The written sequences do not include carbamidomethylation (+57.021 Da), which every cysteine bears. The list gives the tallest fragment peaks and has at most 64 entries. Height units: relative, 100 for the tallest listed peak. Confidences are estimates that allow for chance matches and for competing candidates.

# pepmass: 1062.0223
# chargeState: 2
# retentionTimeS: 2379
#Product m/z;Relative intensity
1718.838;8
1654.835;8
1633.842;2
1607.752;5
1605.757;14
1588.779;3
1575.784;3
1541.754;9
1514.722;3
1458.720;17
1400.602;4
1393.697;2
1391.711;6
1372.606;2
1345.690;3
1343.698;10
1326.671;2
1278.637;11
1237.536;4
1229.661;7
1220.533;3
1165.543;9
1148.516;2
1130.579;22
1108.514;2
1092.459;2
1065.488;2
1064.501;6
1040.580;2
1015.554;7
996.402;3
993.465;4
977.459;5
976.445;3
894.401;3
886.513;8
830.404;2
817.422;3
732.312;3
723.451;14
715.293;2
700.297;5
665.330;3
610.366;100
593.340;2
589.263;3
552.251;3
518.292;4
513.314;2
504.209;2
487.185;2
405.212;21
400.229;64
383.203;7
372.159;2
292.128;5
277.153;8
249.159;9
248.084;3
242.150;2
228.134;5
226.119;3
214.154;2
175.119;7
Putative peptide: IYQLM[Oxidation]DNVDEYIPIPQR
Match confidence: 0.90
PTMs: oxidation on M5; Molecular formula: C95H147N23O30S; Precursor error: -4.9 ppm; Share of listed intensity explained: 79%; Observed mass: 2122.030 Da; Order not fixed by the main ion series: I1-Y2, P15-Q16
Annotated peaks: 175.119 is y1 +R, 400.229 is y3 +PQ, 513.314 is y4 +I, 610.366 is y5 +P, 723.451 is y6 +I, 886.513 is y7 +Y, 1015.554 is y8 +E, 1130.579 is y9 +D, 1229.661 is y10 +V, 1343.698 is y11 +N, 1458.720 is y12 +D, 1605.757 is y13 +M[Oxidation], 1718.838 is y14 +L, 277.153 is b2 +IY, 405.212 is b3 +Q, 518.292 is b4 +L, 665.330 is b5 +M[Oxidation], 894.401 is b7 +DN, 993.465 is b8 +V, 1237.536 is b10 +DE, 1400.602 is b11 +Y, 383.203 is y3-17, 593.340 is y5-17, 1326.671 is y11-17, 1541.754 is y13-64, 1654.835 is y14-64, 830.404 is b7-64, 976.445 is b8-17, 249.159 is a2, 1372.606 is a11, 214.154 is internal-QL-28, 226.119 is internal-PQ, 242.150 is internal-QL, 292.128 is internal-YQ, 504.209 is internal-QLM[Oxidation]D, 552.251 is internal-YQLM[Oxidation]

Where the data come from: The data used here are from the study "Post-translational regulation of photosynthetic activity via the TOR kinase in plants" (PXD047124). The analysed material came from Nicotiana benthamiana. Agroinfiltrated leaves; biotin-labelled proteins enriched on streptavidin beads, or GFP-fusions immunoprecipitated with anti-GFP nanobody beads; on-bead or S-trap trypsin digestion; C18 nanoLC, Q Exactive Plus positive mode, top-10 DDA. Sample details: material: leaf; treatment: biotin labelling; extract: streptavidin enrichment of biotinylated proteins. The proteins underwent trypsin digestion. Acquired with HCD fragmentation.